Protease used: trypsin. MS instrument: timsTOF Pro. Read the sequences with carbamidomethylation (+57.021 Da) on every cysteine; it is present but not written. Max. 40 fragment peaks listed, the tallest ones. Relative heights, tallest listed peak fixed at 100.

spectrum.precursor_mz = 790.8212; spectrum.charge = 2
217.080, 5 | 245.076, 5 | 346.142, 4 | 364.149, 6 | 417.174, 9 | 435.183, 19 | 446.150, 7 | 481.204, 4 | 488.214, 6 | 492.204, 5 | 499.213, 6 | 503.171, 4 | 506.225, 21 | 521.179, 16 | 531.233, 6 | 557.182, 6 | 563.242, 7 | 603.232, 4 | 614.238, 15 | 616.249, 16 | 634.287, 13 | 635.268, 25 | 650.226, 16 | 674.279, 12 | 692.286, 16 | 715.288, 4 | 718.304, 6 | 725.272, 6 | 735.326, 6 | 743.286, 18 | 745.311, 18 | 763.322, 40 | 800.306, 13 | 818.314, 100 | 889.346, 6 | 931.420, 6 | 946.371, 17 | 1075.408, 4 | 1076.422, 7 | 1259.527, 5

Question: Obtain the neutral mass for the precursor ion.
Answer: 1579.628 Da, calculated as (m/z − 1.00728) × 2.

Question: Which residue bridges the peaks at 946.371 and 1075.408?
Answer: It works out to 129.037, which fits glutamate (E) (residue mass 129.043).

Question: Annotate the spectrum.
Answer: 217.080 (int DE-CO); 245.076 (int DE); 346.142 (b3-H2O+); 364.149 (b3+); 417.174 (b4-H2O+); 435.183 (b4+); 446.150 (y5-H2O+); 488.214 (b5-H2O+); 499.213 (int PAEGGS); 503.171 (y6-H2O+); 506.225 (b5+); 521.179 (y6+); 635.268 (b6+); 650.226 (y7+); 674.279 (b7-H2O+); 692.286 (b7+); 735.326 (a8+); 745.311 (b8-H2O+); 763.322 (b8+); 800.306 (y9-H2O+); 818.314 (y9+); 889.346 (y10+); 931.420 (b10+); 946.371 (y11+); 1075.408 (y12+)

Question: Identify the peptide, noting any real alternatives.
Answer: SFEAAEGAPAEGGSDEG (0.99)

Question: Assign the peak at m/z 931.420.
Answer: m/z 931.420, ion b10+, the first 10 residues (SFEAAEGAPA), charge 1+.

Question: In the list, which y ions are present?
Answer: y6, y7, y9, y10, y11 and y12.